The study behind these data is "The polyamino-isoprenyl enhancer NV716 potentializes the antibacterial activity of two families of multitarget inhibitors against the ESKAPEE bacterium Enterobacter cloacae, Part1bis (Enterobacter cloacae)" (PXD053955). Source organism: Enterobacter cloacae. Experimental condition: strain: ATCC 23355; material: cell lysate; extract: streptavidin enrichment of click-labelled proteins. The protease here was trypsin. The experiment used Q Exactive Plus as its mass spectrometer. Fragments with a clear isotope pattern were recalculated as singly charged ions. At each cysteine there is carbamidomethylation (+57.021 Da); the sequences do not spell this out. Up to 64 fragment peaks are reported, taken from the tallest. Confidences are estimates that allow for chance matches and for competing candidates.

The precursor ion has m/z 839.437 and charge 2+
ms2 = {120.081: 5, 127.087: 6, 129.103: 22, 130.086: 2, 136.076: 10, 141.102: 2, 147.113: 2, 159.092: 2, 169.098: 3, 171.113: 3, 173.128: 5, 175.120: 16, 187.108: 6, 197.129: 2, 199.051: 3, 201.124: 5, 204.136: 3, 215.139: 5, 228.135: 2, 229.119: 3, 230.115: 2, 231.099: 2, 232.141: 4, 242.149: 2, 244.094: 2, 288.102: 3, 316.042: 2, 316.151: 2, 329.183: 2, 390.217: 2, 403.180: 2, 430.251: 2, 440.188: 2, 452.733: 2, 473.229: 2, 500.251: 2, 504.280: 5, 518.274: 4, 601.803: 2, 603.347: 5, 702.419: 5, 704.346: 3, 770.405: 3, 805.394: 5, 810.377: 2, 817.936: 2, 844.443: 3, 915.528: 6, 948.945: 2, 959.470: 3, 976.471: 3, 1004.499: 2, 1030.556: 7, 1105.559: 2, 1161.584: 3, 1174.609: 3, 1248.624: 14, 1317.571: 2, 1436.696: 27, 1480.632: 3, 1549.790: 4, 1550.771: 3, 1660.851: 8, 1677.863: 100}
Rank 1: KLGMSMDNVVVTLDR
Probability correct: 99%
Modifications: none
Elemental formula: C70H124N20O23S2
Calculated monoisotopic mass: 1676.8590 Da
Intensity explained: 28%
Bond coverage: 10 of 14
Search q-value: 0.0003
From protein: Beta-ketoacyl-[acyl-carrier-protein] synthase III (fabH, A0ABD0BL16)
Residues the ladder does not order: G3-M4, N8-V9, T12-D14
Ion assignments:
175.120: y1
430.251: b4
500.251: b5-NH3
504.280: y4
603.347: y5
702.419: y6
915.528: y8
976.471: b9
1030.556: y9
1161.584: y10
1174.609: b11
1248.624: y11
1436.696: y13
1549.790: y14